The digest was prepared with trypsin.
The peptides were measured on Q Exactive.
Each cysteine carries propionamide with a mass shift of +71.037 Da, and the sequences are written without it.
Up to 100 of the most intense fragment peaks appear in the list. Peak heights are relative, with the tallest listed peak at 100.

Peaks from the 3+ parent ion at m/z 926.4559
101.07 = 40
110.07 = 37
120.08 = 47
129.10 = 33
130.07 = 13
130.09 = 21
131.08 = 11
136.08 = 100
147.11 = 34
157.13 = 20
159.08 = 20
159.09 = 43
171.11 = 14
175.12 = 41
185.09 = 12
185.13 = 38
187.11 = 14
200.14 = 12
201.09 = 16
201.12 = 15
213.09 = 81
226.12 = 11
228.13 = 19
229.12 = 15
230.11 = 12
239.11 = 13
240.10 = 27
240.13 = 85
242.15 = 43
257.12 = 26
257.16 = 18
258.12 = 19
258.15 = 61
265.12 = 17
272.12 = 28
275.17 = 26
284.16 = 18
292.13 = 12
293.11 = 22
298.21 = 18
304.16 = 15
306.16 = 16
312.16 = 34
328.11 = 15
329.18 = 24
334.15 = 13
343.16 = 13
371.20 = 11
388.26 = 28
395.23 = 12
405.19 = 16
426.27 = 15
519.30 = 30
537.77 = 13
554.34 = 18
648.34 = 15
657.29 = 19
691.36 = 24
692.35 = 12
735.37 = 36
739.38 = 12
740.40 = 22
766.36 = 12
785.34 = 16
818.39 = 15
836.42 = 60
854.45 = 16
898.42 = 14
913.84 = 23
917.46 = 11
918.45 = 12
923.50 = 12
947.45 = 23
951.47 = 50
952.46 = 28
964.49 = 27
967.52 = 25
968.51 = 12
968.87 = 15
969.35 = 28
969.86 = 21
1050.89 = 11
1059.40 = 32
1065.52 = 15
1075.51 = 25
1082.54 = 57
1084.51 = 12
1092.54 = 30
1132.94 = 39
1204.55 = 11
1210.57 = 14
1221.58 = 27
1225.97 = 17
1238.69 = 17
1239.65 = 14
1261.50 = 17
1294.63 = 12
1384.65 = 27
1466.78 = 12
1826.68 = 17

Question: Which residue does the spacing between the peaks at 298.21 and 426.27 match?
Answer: Observed difference: 128.06. Matching residue: glutamine (Q). Residue mass: 128.06.

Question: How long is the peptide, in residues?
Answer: Its length is 24 residues.

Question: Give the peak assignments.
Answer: 147.11 y1 +K; 275.17 y2 +Q; 388.26 y3 +L; 519.30 y4 +M; 648.34 y5 +E; 735.37 y6 +S; 836.42 y7 +T; 964.49 y8 +Q; 1092.54 y9 +Q; 1221.58 y10 +E; 1384.65 y11 +Y; 185.13 b2 +AL; 298.21 b3 +L; 426.27 b4 +Q; 554.34 b5 +Q; 740.40 b7 +GE; 854.45 b8 +N; 967.52 b9 +L; 1082.54 b10 +D; 1294.63 b12 +PD; 129.10 y1-H2O; 130.09 y1-NH3; 257.16 y2-H2O; 258.15 y2-NH3; 947.45 y8-NH3; 1075.51 y9-NH3; 537.77 y9-H2O++; 1204.55 y10-NH3; 1065.52 b10-NH3; 157.13 a2; 312.16 int PDV; 328.11 int DPD; 343.16 int NLD; 101.07 imm Q; 136.08 imm Y

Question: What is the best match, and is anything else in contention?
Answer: ALLQQGENLDPDVYEQQTSEMLQK
Estimated confidence: near certain, 99%

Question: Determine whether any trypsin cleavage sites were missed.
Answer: None were missed.

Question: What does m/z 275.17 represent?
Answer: m/z 275.17, ion y2, the last 2 residues (QK), charge 1+.

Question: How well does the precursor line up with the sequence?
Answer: The error is +8.4 ppm, given a calculated m/z of 926.4481.